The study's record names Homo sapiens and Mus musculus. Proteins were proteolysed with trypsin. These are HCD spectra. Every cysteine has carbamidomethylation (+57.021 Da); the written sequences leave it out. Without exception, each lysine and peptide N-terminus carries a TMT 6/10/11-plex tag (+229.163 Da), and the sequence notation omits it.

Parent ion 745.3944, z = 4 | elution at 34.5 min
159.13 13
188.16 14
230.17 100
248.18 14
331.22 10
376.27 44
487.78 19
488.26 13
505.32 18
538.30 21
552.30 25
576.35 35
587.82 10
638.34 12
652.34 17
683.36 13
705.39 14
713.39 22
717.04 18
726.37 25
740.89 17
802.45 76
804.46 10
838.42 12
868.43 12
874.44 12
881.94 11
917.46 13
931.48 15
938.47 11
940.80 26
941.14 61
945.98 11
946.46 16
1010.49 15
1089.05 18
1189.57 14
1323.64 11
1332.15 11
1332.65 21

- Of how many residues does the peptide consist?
  Residue count: 17.

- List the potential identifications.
  EEKEEAEEKEEEPEAEK, probability 0.99

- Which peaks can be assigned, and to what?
  y1 = 376.27, y2 = 505.32, y3 = 576.35, y4 = 705.39, y5 = 802.45, y6 = 931.48, y8 = 1189.57, y12^2 = 938.47, b4^2 = 487.78, b5^2 = 552.30, b6^2 = 587.82, b7^2 = 652.34, b11^3 = 683.36, b12^2 = 1089.05, b12^3 = 726.37, b16^3 = 868.43, a1 = 331.22, precursor-18^4 = 740.89, tag ion = 230.17

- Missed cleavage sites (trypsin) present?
  Number missed: 2, directly after K3 and K9.

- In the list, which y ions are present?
  y1, y2, y3, y4, y5, y6, y8 and y12.

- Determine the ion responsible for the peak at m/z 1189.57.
  What appears at m/z 1189.57 is y8, namely the last 8 residues (EEEPEAEK), charge 1+.